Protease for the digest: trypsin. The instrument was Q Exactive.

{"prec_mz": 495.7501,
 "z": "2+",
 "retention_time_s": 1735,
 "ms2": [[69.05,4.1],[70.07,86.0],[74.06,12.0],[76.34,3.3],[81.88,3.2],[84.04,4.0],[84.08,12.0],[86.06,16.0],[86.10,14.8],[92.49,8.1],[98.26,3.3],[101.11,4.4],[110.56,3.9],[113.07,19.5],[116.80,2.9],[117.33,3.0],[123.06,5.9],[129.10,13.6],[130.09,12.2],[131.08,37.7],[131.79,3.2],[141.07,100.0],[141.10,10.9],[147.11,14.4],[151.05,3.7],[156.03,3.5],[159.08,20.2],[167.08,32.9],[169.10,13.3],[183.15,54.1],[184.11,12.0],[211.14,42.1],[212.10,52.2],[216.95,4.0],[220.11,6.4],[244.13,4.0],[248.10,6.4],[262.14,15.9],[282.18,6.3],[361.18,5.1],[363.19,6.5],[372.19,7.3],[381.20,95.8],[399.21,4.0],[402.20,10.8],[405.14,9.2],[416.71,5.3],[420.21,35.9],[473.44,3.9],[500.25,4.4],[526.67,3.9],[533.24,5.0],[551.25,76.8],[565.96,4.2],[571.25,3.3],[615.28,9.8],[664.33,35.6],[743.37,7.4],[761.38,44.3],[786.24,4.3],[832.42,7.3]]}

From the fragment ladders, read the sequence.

Neutral precursor mass: 989.486 Da, from m/z 495.7501 at charge 2+.

Take water plus a proton (19.018) as the start and read the y series from the C-terminus:
y1 147.11: +128.09 = K
y2 262.14: +115.03 = D
y3 363.19: +101.05 = T
y4 420.21: +57.02 = G
y5 551.25: +131.04 = M
y6 664.33: +113.08 = L/I
y7 761.38: +97.05 = P
y8 832.42: +71.04 = A
Step from the final y ion to the whole peptide (MH+): 158.07 = tentatively A + S, or G + T, order unknown

From these steps alone: [158.07]APLMGTDK. Each L may be isoleucine.

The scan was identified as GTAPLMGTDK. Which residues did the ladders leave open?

158.07: GT, 158.069 by calculation
Total: 989.485 Da calculated, 989.486 Da from the precursor.

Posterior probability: 99%
Fragment matches: {"141.07": "b(2)-H2O", "381.20": "y(7)++", "70.07": "Imm-P", "551.25": "y(5)", "183.15": "internal PL-CO", "212.10": "b(3)-H2O", "761.38": "y(7)", "211.14": "internal PL", "131.08": "a(2)", "420.21": "y(4)", "664.33": "y(6)", "159.08": "b(2)", "262.14": "y(2)", "86.10": "Imm-L/I", "147.11": "y(1)", "129.10": "y(1)-H2O", "169.10": "internal AP", "130.09": "y(1)-NH3", "84.08": "Imm-K-NH3", "74.06": "Imm-T", "141.10": "internal AP-CO", "402.20": "y(4)-H2O", "615.28": "internal PLMGTD", "405.14": "internal MGTD", "743.37": "y(7)-H2O", "832.42": "y(8)", "372.19": "y(7)-H2O++", "363.19": "y(3)", "282.18": "internal APL", "416.71": "y(8)++", "533.24": "y(5)-H2O", "500.25": "internal PLMGT", "101.11": "Imm-K", "244.13": "y(2)-H2O", "399.21": "internal PLMG"}